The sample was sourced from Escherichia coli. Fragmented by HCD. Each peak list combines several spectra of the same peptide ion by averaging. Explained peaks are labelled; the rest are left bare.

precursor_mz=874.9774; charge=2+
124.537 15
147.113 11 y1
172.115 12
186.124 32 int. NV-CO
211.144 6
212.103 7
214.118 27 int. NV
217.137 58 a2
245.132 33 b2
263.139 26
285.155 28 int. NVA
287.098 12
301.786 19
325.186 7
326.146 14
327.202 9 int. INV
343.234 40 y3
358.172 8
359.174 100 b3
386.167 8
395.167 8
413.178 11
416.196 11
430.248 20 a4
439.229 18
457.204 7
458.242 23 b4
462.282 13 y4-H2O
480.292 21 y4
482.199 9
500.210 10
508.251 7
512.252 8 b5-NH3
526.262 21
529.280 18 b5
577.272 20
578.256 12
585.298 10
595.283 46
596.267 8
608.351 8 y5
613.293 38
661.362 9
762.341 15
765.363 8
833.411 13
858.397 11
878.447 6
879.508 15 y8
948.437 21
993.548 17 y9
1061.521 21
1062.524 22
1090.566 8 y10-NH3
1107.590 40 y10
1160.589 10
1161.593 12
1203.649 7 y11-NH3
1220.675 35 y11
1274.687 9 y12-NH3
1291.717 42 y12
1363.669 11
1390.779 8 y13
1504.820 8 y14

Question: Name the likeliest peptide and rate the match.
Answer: {"MINVALNNGTLQHPVK": "almost certain, 99%"}

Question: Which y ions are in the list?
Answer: y1, y3, y4, y5, y8, y9, y10, y11, y12, y13 and y14.

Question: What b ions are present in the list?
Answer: b2, b3, b4 and b5.